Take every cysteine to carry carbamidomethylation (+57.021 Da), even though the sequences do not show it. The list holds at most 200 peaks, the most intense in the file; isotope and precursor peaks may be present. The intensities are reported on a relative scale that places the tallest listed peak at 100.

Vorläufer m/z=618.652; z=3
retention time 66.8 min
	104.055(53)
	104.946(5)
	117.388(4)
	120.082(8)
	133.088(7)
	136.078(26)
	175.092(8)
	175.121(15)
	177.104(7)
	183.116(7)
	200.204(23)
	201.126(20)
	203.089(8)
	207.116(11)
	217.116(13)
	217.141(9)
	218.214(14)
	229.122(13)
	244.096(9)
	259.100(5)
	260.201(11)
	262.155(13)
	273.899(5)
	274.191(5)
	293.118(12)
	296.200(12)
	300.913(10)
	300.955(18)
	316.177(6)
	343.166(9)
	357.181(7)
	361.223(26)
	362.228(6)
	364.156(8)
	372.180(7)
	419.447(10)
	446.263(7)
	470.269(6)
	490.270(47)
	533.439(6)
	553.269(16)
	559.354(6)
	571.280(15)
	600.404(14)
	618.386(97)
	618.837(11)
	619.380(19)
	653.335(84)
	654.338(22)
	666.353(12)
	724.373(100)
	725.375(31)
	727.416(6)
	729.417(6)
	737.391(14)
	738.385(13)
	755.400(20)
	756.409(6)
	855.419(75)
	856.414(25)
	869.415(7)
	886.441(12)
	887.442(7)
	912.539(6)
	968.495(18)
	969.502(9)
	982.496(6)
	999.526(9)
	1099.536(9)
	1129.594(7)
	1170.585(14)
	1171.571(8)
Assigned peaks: immonium M = 104.055, immonium Y = 136.078, internal AM-CO = 175.092, y1 = 175.121, a2 = 201.126, internal AM = 203.089, b2 = 229.122, internal NE = 244.096, y2 = 262.155, internal YE = 293.118, internal VNE = 343.166, internal NEI = 357.181, y3 = 361.223, y3 isotope = 362.228, internal AYE = 364.156, y4 = 490.270, b5-H2O = 553.269, b5 = 571.280, y5 = 653.335, y5 isotope = 654.338, b6-H2O = 666.353, y6 = 724.373, y6 isotope = 725.375, b7-H2O = 737.391, b7 = 755.400, b7 isotope = 756.409, y7 = 855.419, b8-NH3 = 869.415, b8 = 886.441, b8 isotope = 887.442, y8 = 968.495, y8 isotope = 969.502, b9-NH3 = 982.496, b9 = 999.526, y9 = 1099.536, y10 = 1170.585
Call: EVVNEIAMLMAYEVSR
Confidence: firm
Next best: none in contention
PTMs: none; Share of listed intensity explained: 64%; Backbone bonds with an ion: 12 of 15; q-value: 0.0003; Precursor neutral mass: 1852.934 Da; Order taken from the database: E1-V2, V3-E5

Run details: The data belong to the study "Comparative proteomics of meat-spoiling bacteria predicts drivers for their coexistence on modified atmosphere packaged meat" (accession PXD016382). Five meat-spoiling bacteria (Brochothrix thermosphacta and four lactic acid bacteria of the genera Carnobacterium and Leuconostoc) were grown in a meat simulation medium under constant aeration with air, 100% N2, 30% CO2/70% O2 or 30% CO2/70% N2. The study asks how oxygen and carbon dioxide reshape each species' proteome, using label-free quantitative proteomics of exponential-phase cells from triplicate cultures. Sample details: material: bacterial cells; medium: meat simulation medium; time: exponential growth phase. Proteins were cut into peptides with trypsin. These are HCD spectra acquired on Q Exactive HF-X.